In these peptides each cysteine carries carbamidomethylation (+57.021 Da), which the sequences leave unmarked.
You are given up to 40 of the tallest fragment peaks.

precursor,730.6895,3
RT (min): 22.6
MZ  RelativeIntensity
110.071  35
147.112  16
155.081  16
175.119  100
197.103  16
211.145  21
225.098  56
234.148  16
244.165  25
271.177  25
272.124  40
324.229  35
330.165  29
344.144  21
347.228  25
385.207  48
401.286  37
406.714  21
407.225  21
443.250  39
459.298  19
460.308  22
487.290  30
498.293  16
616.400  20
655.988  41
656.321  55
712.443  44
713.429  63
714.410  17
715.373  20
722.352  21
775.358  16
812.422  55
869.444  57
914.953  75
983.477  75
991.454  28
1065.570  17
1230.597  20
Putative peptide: SHHGEEERPEFVAYPHLR
Conf.: 60%
Assignments: y1 175.12, y15(2+) 914.95, y16(2+) 983.48, b2 225.10, y16(3+) 13C 656.32, y16(3+) 655.99, imm H 110.07, y2-17 271.18, b3-18 344.14, a2 197.10

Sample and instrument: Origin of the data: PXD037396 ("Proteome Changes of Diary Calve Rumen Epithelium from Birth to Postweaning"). The sample is from Bos taurus. Sample conditions: strain: Holstein; material: rumen epithelium. Enzyme: trypsin. The measurements used Q Exactive HF as the mass spectrometer and HCD for fragmentation.